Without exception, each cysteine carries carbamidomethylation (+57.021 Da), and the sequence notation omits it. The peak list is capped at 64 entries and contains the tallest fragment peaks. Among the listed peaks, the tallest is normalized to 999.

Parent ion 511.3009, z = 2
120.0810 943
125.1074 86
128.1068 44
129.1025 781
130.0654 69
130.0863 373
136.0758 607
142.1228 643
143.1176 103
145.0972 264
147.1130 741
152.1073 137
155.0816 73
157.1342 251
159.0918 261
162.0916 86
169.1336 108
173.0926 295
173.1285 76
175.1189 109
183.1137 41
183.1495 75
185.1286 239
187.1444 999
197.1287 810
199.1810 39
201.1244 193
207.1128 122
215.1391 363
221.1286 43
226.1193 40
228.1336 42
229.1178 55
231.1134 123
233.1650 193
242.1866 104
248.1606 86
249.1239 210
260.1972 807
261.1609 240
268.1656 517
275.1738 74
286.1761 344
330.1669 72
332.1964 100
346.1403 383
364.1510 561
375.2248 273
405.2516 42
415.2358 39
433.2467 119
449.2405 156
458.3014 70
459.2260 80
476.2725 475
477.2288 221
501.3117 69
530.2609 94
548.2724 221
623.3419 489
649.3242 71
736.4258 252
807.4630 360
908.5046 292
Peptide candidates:
* ITALFTDIK - 0.99
PTMs: none
Elemental formula: C48H80N10O14
Theoretical neutral mass: 1020.5855 Da
Error: +1.7 ppm
Matched intensity: 76%
Bonds covered: 8 of 8
Explained peaks: imm F = 120.0810; y1-H2O = 129.1025; y1-NH3 = 130.0863; int(TA-CO) = 145.0972; y1 = 147.1130; int(TA-H2O) = 155.0816; int(AL-CO) = 157.1342; int(TA) = 173.0926; int(AL) = 185.1286; a2 = 187.1444; b2-H2O = 197.1287; int(DI-CO) = 201.1244; b2 = 215.1391; int(FT-CO) = 221.1286; int(DI) = 229.1178; int(FT-H2O) = 231.1134; int(LF-CO) = 233.1650; y2-H2O = 242.1866; int(FT) = 249.1239; y2 = 260.1972; int(LF) = 261.1609; b3-H2O = 268.1656; b3 = 286.1761; int(TDI) = 330.1669; int(ALF) = 332.1964; int(FTD-H2O) = 346.1403; int(FTD) = 364.1510; y3 = 375.2248; int(TALF) = 433.2467; y4 = 476.2725; y5 = 623.3419; y6 = 736.4258; y7 = 807.4630; y8 = 908.5046

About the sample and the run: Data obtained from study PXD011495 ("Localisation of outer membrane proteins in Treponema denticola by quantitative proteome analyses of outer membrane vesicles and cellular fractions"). Biological source: Treponema denticola ATCC 35405. Sample details: strain: ATCC 35405. Digestion protease: trypsin. Fragmentation by HCD; spectra measured on Q Exactive.